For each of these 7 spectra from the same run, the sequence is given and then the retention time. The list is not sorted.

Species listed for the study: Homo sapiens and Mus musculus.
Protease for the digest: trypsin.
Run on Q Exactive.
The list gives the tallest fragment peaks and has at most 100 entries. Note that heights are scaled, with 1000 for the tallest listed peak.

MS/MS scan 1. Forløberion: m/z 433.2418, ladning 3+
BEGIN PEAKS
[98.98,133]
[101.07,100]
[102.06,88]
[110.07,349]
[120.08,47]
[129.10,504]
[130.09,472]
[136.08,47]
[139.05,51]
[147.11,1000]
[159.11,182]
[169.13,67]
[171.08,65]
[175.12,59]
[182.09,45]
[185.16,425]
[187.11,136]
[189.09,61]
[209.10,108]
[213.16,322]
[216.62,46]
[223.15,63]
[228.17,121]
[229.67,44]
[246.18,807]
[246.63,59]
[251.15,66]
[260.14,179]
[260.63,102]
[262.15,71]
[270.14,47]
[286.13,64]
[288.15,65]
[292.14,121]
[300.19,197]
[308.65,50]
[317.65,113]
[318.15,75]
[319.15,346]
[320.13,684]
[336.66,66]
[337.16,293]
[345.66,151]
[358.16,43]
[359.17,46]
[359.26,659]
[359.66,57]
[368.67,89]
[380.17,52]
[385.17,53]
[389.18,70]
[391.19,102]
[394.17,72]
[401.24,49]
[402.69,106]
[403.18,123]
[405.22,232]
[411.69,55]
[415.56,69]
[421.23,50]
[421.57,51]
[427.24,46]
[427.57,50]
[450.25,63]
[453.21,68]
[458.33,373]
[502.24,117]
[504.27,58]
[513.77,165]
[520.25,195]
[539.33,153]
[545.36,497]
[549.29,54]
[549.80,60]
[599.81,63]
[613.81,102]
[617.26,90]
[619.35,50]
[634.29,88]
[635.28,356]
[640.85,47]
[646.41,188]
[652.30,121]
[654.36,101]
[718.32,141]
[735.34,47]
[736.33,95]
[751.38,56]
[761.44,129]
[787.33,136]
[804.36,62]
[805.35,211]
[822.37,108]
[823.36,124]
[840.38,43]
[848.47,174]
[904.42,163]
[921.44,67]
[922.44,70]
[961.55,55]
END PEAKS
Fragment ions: 101.07 a1; 110.07 imm(H); 129.10 y1-H2O; 130.09 y1-NH3; 147.11 y1; 159.11 internal SV-CO; 171.08 internal TS-H2O; 182.09 b2-H2O; 185.16 internal VI-CO; 187.11 internal SV; 189.09 internal TS; 209.10 internal AH; 213.16 internal VI; 216.62 b4-H2O++; 228.17 y2-H2O; 229.67 y4++; 246.18 y2; 260.14 b5-H2O++; 260.63 b5-NH3++; 270.14 internal TSV-H2O; 288.15 internal TSV; 300.19 internal SVI; 317.65 b6-H2O++; 319.15 b3-H2O; 320.13 b3-NH3; 337.16 b3; 359.26 y3; 368.67 b7-NH3++; 401.24 internal TSVI; 403.18 internal DTSV; 411.69 b8-H2O++; 427.24 precursor-H2O+++; 427.57 precursor-H2O+++ 13C; 450.25 b4; 453.21 internal HISD; 458.33 y4; 520.25 b5-NH3; 545.36 y5; 634.29 b6-H2O; 635.28 b6-NH3; 646.41 y6; 652.30 b6; 735.34 b7-H2O; 736.33 b7-NH3; 761.44 y7; 822.37 b8-H2O; 823.36 b8-NH3; 840.38 b8; 848.47 y8; 921.44 b9-H2O; 922.44 b9-H2O 13C; 961.55 y9
Proposed peptides:
* QAHISDTSVIVK (almost certain)
Recorded at 59.9 min

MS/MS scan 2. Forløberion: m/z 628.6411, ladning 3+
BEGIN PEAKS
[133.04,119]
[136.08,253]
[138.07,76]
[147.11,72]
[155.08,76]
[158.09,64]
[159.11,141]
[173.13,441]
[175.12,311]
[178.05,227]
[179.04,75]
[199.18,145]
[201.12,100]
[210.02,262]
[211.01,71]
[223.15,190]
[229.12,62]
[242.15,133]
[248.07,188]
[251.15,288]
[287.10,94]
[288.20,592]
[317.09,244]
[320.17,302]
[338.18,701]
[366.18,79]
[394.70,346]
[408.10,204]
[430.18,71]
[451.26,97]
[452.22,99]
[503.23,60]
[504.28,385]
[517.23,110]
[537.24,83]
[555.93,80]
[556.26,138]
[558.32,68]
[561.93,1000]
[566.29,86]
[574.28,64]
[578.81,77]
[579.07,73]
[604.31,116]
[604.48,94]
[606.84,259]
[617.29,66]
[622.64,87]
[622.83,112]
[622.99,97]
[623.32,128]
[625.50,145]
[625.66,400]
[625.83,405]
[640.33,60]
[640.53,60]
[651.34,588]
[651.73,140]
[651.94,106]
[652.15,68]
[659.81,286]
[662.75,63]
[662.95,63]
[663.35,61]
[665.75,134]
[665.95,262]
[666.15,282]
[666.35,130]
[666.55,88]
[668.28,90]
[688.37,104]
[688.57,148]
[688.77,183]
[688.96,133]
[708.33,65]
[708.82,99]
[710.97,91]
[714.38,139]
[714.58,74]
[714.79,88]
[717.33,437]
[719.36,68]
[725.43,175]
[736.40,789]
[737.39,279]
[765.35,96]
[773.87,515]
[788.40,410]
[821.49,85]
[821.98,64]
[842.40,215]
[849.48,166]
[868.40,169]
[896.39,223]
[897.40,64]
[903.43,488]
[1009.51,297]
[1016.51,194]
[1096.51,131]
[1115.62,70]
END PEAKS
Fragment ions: 158.09 y1-NH3; 173.13 a2; 175.12 y1; 201.12 b2; 223.15 internal LH-CO; 229.12 internal LD; 251.15 internal LH; 287.10 internal DGN; 288.20 y2; 320.17 b3-H2O; 338.18 b3; 366.18 internal HLD; 394.70 y6++; 451.26 b4; 452.22 y7++; 504.28 y4; 561.93 y14+++; 566.29 b5; 574.28 y9++; 617.29 b11++; 622.64 precursor-H2O+++; 651.34 y5; 659.81 y11++; 708.33 y12-H2O++; 708.82 y12-NH3++; 717.33 y12++; 765.35 y13-NH3++; 773.87 y13++; 788.40 y6; 842.40 y14++; 868.40 b8; 903.43 y7; 1016.51 y8; 1096.51 b10
Proposed peptides:
* SLHLDGNMLDHFSELR (almost certain)
Recorded at 128.2 min

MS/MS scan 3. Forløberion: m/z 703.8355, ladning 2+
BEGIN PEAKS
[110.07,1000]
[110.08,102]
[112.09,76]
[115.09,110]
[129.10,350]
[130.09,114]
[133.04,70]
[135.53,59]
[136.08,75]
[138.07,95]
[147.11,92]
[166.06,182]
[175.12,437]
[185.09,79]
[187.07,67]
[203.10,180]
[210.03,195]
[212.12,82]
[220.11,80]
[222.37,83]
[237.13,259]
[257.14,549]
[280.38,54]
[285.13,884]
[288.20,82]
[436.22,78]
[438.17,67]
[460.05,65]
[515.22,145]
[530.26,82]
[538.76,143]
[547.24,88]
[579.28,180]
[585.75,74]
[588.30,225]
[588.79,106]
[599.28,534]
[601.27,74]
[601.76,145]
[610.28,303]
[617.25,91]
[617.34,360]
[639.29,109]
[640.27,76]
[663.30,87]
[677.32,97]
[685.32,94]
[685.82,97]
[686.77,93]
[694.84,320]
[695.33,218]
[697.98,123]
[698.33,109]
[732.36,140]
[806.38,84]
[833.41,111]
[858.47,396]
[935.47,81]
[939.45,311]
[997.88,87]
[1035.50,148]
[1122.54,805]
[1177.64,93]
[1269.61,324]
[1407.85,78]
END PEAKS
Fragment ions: 110.07 imm(H); 112.09 imm(R-NH3); 175.12 y1; 185.09 internal TT-H2O; 203.10 internal TT; 257.14 a2; 285.13 b2; 617.34 y5; 695.33 precursor-NH3++; 732.36 y6; 833.41 y7; 1122.54 y10; 1269.61 y11
Proposed peptides:
* HFSTTTN[Deamidated]NIQSR (highly likely)
Recorded at 46.6 min

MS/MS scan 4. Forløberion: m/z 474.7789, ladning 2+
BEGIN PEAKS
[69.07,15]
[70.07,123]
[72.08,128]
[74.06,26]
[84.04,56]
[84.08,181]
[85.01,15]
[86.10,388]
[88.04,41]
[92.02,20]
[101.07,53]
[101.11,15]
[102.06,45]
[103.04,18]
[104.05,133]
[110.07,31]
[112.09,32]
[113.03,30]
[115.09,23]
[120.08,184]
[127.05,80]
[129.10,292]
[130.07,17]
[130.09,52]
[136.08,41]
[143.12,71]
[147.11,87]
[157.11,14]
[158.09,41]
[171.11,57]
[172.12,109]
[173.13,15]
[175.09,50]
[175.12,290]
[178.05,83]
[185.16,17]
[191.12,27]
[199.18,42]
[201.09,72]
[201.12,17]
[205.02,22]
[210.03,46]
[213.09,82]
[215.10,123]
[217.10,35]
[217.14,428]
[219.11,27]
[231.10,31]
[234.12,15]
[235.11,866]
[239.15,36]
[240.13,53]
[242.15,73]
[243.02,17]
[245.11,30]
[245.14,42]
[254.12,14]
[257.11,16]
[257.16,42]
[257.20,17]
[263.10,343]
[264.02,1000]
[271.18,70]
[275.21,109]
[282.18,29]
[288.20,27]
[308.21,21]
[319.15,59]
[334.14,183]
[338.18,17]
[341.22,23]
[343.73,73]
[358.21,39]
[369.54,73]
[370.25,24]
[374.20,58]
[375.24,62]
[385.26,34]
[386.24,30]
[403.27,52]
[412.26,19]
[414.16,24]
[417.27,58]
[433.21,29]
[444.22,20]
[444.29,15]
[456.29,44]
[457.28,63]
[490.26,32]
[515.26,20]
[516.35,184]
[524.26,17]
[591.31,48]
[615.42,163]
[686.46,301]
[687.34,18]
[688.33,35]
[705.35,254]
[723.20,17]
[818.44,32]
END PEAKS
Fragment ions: 72.08 imm(V); 84.04 imm(Q-NH3); 84.08 imm(K-NH3); 86.10 imm(L/I); 88.04 a1; 101.07 imm(Q); 101.11 imm(K); 120.08 imm(F); 129.10 y1-H2O; 130.09 y1-NH3; 147.11 y1; 235.11 a2; 257.20 y2-H2O; 263.10 b2; 275.21 y2; 308.21 y5++; 334.14 b3; 341.22 internal VLQ; 343.73 y6++; 370.25 internal LQK; 385.26 y3-H2O; 386.24 y3-NH3; 403.27 y3; 412.26 internal AVLQ; 417.27 y7++; 433.21 b4; 516.35 y4; 615.42 y5; 686.46 y6
Proposed peptides:
* N[Deamidated]FAVLQKK (almost certain)
Recorded at 60.6 min

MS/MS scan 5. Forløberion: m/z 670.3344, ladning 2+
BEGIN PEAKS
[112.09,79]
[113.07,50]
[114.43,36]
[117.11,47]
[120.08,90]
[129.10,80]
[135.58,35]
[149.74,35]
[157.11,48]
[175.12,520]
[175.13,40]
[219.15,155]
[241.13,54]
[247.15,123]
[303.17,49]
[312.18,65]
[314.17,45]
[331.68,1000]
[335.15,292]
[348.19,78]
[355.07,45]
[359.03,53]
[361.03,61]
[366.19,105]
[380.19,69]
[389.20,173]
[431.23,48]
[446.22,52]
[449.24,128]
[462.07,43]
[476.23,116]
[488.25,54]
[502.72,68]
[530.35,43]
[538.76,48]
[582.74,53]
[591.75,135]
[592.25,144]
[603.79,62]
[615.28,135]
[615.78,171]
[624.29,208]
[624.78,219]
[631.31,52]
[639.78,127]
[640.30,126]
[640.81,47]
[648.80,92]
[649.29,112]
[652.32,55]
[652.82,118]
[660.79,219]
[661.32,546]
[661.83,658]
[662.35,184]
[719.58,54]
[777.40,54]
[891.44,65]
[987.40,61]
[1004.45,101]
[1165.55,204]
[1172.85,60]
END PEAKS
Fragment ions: 112.09 imm(R-NH3); 120.08 imm(F); 157.11 y1-H2O; 175.12 y1; 219.15 a2; 247.15 b2; 312.18 y2; 331.68 y5++; 348.19 b3; 389.20 y6++; 431.23 b4-H2O; 446.22 b8++; 449.24 b4; 488.25 internal GRHH; 538.76 y9-NH3++; 661.32 precursor-H2O++; 661.83 precursor-NH3++; 662.35 y5; 777.40 y6; 891.44 b8; 1165.55 b10
Proposed peptides:
* VFTTNN[Deamidated]GRHHR (almost certain)
Recorded at 25.7 min

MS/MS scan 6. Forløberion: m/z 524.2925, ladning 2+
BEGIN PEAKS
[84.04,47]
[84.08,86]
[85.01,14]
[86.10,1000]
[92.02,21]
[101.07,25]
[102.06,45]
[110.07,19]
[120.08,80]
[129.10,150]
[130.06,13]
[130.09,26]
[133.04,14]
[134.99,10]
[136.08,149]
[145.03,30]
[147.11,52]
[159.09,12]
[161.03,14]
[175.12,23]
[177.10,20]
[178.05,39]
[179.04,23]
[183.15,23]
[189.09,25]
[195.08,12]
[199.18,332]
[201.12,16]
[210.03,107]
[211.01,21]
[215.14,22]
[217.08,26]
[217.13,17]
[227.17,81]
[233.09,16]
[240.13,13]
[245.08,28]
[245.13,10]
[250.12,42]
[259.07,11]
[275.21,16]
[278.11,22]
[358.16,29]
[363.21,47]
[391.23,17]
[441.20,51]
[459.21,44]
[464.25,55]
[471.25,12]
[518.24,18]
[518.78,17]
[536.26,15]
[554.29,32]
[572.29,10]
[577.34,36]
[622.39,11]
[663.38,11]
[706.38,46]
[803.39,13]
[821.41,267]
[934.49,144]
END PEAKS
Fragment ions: 84.04 imm(E-H2O); 84.08 imm(K-NH3); 86.10 imm(L/I); 102.06 imm(E); 129.10 y1-H2O; 130.09 y1-NH3; 147.11 y1; 199.18 a2; 215.14 internal LT; 217.08 internal DE-CO; 227.17 b2; 233.09 y2-NH3; 245.08 internal DE; 250.12 y2; 358.16 internal LDE; 363.21 y3; 459.21 internal DELT; 464.25 y4; 471.25 b4; 577.34 y5; 706.38 y6; 803.39 y7-H2O; 821.41 y7; 934.49 y8
Proposed peptides:
* ILDELTLCK (almost certain)
Recorded at 113.3 min

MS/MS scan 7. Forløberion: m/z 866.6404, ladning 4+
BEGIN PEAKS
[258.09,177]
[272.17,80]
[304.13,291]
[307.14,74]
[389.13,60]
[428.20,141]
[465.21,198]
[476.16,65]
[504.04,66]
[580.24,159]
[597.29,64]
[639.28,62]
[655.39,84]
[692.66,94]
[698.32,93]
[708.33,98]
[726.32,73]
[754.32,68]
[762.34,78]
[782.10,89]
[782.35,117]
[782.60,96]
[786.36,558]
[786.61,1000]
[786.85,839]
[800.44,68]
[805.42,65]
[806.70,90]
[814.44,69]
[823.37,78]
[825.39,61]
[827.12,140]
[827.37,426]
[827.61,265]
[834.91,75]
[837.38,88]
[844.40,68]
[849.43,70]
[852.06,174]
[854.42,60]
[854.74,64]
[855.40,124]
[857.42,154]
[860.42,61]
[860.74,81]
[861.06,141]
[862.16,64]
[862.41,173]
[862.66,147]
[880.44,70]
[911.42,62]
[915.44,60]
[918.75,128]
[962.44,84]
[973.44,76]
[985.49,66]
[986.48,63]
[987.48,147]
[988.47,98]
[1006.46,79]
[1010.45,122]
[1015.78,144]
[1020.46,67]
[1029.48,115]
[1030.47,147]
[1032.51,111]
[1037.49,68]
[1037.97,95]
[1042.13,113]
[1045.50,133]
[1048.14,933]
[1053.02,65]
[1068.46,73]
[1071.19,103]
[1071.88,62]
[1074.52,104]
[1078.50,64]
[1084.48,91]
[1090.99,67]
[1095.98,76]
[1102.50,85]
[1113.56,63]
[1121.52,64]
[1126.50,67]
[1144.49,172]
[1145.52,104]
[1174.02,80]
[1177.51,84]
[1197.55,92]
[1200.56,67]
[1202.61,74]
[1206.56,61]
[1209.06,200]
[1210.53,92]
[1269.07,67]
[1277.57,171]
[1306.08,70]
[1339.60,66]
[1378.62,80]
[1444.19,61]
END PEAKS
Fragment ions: 304.13 b3-H2O; 307.14 y2; 389.13 internal PC[Carbamidomethyl]M; 428.20 y7++; 465.21 y4; 476.16 internal PC[Carbamidomethyl]MS; 580.24 y5; 708.33 y6; 827.12 y28++++; 827.37 y28++++ 13C; 834.91 y14++; 837.38 y7-H2O; 852.06 y22+++; 855.40 y7; 918.75 y24+++; 962.44 y25+++; 1015.78 y26+++; 1029.48 y17-NH3++; 1037.97 y17++; 1048.14 y27+++; 1068.46 b19-H2O++; 1084.48 y9; 1102.50 y28+++; 1197.55 y10; 1200.56 y21-NH3++; 1209.06 y21++; 1269.07 y22-NH3++; 1277.57 y22++; 1378.62 b24++
Proposed peptides:
* ASYPC[Carbamidomethyl]MSLHGGIDQYDRDSIINDFKN[Deamidated]GTC[Carbamidomethyl]K (almost certain)
Recorded at 126.3 min